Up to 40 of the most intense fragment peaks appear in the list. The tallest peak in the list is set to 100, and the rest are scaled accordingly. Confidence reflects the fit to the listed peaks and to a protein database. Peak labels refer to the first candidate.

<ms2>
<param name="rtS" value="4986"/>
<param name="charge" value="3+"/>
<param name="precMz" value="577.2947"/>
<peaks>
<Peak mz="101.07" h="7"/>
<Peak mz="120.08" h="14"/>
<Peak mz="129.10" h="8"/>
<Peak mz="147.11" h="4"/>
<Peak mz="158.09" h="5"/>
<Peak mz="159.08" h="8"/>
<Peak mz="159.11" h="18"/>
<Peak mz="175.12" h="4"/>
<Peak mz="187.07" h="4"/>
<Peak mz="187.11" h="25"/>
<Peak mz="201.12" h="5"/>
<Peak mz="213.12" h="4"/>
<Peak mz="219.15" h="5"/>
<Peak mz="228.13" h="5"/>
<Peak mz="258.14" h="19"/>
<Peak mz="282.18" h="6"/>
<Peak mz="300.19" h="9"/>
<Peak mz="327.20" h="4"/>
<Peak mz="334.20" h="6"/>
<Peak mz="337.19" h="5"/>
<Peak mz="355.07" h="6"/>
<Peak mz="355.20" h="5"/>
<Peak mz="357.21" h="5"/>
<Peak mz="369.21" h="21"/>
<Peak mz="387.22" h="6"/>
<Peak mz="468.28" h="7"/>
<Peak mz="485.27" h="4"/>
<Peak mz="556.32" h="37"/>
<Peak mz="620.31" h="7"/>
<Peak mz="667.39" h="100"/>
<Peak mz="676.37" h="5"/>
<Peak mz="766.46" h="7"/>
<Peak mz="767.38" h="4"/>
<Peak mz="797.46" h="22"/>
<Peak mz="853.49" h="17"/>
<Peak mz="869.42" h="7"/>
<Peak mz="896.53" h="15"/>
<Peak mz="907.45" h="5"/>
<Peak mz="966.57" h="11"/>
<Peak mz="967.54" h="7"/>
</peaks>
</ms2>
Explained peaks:
175.12  y1 +R
676.37  y5
158.09  y1-17
101.07  imm. Q
120.08  imm. F
Likeliest peptide: HVAENFNEIQLPYR (60%)
Measured neutral mass: 1728.862 Da
Looks chimeric with: SVLSVPAINPR/2 at m/z 576.84, with b2 187.11, b3 300.19, b4 387.22, y6 667.39, y7 766.46, y8 853.49, y9 966.57

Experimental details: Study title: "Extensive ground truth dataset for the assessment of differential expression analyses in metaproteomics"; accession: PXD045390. Proteins were proteolysed with trypsin. Mass spectrometer Orbitrap Exploris 480, fragmentation HCD.